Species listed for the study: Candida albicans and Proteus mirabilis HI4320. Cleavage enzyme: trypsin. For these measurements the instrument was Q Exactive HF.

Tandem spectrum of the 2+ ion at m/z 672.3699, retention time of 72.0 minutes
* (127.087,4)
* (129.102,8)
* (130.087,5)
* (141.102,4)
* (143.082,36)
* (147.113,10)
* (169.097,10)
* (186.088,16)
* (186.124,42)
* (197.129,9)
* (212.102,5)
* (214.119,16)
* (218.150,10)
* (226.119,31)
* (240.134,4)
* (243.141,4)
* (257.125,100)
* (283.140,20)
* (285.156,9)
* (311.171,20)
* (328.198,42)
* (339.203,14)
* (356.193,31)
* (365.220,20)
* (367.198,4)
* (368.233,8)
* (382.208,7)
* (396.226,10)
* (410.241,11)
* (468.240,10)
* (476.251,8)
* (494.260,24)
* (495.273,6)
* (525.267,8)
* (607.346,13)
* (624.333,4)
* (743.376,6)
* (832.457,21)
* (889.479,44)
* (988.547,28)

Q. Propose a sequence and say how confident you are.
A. AANVVGPQIEFAK
Assignment confidence: secure, 99%

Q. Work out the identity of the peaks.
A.
147.113,y1
218.150,y2
365.220,y3
494.260,y4
607.346,y5
832.457,y7
889.479,y8
988.547,y9
143.082,b2
257.125,b3
356.193,b4
129.102,y1-H2O
130.087,y1-NH3
476.251,y4-H2O
328.198,a4
186.088,int AN
186.124,int NV-CO
214.119,int NV
226.119,int PQ
283.140,int GPQ
285.156,int ANV
339.203,int PQI
382.208,int VGPQ
396.226,int GPQI

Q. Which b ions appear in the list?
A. b2, b3 and b4.

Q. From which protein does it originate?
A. Large ribosomal subunit protein uL15 (rplO, B4F1K3, Proteus mirabilis), residues 97 to 109.

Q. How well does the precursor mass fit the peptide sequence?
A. Expected m/z 672.3695; deviation +0.6 ppm.